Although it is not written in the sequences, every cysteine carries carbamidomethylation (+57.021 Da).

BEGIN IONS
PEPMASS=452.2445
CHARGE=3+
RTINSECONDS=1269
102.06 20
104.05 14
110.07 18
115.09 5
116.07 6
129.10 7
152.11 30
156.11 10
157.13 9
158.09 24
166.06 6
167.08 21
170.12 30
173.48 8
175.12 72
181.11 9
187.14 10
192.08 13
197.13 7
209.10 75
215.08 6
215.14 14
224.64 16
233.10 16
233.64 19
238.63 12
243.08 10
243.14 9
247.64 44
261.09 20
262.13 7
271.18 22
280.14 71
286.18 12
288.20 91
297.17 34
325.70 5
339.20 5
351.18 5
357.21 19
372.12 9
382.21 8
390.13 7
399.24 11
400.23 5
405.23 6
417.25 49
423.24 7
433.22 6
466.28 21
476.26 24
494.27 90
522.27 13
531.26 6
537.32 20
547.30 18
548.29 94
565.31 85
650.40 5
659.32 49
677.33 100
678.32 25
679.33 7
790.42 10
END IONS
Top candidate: AHAK(+86.04)AIEMELR
How sure: fairly confident
Bonds covered: 9 of 10
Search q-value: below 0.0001
Source protein: Dynactin subunit 1 (Dctn1, O08788)
Protein positions: 564-574
Order not shown by the fragments: A1-H2
Assigned peaks: y1 at 175.12 | y2 at 288.20 | y3 at 417.25 | y4 at 548.29 | y5 at 677.33 | y6 at 790.42 | b2 at 209.10 | b3 at 280.14 | b4 at 494.27 | b4²⁺ at 247.64 | b5 at 565.31 | y1-NH3 at 158.09 | y2-NH3 at 271.18 | y3-H2O at 399.24 | y4-NH3 at 531.26 | y5-H2O at 659.32 | b3-H2O at 262.13 | b4-H2O at 476.26 | b4-H2O²⁺ at 238.63 | b5-H2O at 547.30 | a2 at 181.11 | a4 at 466.28 | a5 at 537.32 | internal IE-CO at 215.14 | internal EM-CO at 233.10 | internal EM-H2O at 243.08 | internal IE at 243.14 | internal EM at 261.09 | internal AK(+86.04) at 286.18 | internal AK(+86.04)A at 357.21 | internal EME-H2O at 372.12 | internal EME at 390.13 | internal HAK(+86.04) at 423.24 | immonium E at 102.06 | immonium M at 104.05 | immonium H at 110.07

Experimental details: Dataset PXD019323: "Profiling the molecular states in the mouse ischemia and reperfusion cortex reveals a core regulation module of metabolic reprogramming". Taxonomy: Mus musculus. The protein sample was treated with trypsin for digestion. The spectra come from Q Exactive Plus, and fragmentation was by HCD.